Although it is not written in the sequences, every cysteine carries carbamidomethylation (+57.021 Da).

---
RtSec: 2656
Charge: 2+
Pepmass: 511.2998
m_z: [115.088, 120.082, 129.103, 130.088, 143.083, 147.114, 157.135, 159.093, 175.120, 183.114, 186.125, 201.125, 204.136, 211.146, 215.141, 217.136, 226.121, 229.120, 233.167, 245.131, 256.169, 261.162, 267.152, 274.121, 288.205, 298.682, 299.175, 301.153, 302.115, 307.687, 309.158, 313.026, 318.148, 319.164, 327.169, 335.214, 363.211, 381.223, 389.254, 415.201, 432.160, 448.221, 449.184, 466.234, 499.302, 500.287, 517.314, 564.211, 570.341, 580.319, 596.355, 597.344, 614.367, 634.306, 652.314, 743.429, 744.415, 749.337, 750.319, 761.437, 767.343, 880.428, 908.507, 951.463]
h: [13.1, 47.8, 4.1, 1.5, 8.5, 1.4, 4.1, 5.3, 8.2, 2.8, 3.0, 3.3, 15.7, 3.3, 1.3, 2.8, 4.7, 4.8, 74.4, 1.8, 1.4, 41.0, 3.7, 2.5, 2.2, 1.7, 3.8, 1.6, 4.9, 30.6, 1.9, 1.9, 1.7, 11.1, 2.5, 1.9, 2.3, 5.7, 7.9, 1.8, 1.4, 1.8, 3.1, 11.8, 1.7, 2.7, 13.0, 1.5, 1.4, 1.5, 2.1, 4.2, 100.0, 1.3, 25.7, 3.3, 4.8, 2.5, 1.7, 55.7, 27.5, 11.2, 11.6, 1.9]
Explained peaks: 175.120 = y1 +R | 288.205 = y2 +L | 389.254 = y3 +T | 517.314 = y4 +Q | 614.367 = y5 +P | 307.687 = y5++ | 761.437 = y6 +F | 381.223 = y6++ | 908.507 = y7 +F | 261.162 = b2 +IF | 499.302 = y4-H2O | 500.287 = y4-NH3 | 596.355 = y5-H2O | 597.344 = y5-NH3 | 298.682 = y5-H2O++ | 299.175 = y5-NH3++ | 743.429 = y6-H2O | 744.415 = y6-NH3 | 233.167 = a2 | 215.141 = internal TL | 217.136 = internal FP-CO | 226.121 = internal PQ | 245.131 = internal FP | 309.158 = internal PQT-H2O | 327.169 = internal PQT | 120.082 = Imm-F
Top hit: IFFPQTLR (almost certain)
PTMs: none | Formula: C50H76N12O11 | Calculated mass: 1020.5757 Da | Mass error: +9.2 ppm | Explained intensity: 69% | Source protein: DNA ligase 3 (LIG3, P49916) | Location: 7-14 | Taxon: Homo sapiens | Observed mass: 1020.585 Da | Order not shown by the fragments: none

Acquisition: Sample: Homo sapiens. The proteins had been digested by trypsin. Precursor fragmentation: HCD.